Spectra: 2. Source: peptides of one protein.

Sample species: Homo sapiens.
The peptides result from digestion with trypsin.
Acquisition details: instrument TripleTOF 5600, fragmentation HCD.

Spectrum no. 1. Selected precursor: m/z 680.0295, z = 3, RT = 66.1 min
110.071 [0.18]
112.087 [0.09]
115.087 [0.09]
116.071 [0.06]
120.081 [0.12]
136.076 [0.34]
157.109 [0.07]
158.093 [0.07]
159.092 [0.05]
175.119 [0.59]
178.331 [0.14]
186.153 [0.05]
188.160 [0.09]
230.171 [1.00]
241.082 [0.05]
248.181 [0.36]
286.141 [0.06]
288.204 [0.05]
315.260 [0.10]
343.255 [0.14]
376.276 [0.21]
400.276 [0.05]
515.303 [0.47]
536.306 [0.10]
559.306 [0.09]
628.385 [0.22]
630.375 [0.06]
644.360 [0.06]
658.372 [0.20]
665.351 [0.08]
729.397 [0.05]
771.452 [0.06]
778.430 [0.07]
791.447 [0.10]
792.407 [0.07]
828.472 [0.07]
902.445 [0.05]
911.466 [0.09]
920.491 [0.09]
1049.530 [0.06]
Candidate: [TMT6plex]-LGDLYEEEMRELRR (very strong, 99%)
Peak assignments: imm. R-17 112.09; imm. Y 136.08; y1-18 157.11; y1-17 158.09; y1 175.12; cleaved tag 230.17; int(GDL) 286.14; a1 315.26; b1 343.26; b2 400.28; b3 515.30; b4 628.39; b5 791.45; b6 920.49; b7 1049.53

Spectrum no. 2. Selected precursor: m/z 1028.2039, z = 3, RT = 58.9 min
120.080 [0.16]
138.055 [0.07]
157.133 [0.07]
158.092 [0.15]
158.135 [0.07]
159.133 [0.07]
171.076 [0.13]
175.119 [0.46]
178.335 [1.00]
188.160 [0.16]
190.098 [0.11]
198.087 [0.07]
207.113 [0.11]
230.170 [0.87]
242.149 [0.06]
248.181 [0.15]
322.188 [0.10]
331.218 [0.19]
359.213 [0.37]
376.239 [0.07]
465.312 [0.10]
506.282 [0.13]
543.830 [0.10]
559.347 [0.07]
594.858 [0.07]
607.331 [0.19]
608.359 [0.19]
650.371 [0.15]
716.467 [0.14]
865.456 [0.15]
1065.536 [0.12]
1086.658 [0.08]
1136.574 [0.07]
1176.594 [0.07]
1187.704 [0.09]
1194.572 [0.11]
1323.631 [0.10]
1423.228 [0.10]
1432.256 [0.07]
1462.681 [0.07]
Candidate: [TMT6plex]-EK[TMT6plex]LQEEM[Oxidation]LQREEAENTLQSFR (very strong, 99%)
Peak assignments: imm. F 120.08; y1-17 158.09; y1 175.12; cleaved tag 230.17; int(LQ) 242.15; y2 322.19; a1 331.22; b1 359.21; b5^2+ 543.83; b6^2+ 608.36; y5 650.37; b2 716.47; y7 865.46; y9 1065.54; b5 1086.66; y10 1194.57; y11 1323.63; y12-17 1462.68

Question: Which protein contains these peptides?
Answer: Vimentin (VIM, P08670).

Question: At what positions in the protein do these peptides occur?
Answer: LGDLYEEEMRELRR (146-159), EKLQEEMLQREEAENTLQSFR (187-207).

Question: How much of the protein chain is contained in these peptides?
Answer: The protein has 466 residues and they cover 35 of them (8%).